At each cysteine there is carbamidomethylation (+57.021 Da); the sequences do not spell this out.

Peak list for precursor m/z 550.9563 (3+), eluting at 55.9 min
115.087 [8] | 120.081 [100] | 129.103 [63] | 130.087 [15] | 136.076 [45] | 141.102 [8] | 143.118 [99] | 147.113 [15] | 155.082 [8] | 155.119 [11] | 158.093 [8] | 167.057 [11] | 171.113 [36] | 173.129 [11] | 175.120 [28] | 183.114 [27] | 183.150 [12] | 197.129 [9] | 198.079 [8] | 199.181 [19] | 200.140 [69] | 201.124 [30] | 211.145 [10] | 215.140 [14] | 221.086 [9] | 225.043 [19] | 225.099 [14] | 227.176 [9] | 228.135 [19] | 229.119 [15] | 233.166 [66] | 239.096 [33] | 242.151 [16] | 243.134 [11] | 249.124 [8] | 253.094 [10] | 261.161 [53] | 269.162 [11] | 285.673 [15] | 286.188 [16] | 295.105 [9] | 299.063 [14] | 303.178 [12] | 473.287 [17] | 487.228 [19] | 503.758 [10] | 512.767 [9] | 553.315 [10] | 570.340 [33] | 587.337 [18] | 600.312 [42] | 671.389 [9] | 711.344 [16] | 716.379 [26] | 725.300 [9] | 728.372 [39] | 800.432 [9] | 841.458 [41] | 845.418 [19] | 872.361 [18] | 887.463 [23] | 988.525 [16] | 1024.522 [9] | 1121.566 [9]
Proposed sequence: no peptide assigned

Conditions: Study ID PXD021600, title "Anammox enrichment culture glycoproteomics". Organisms in this study: Candidatus Kuenenia stuttgartensis and Candidatus Brocadia sapporoensis. The sample: material: enrichment culture biomass. enzyme=trypsin. These are HCD spectra acquired on Q Exactive.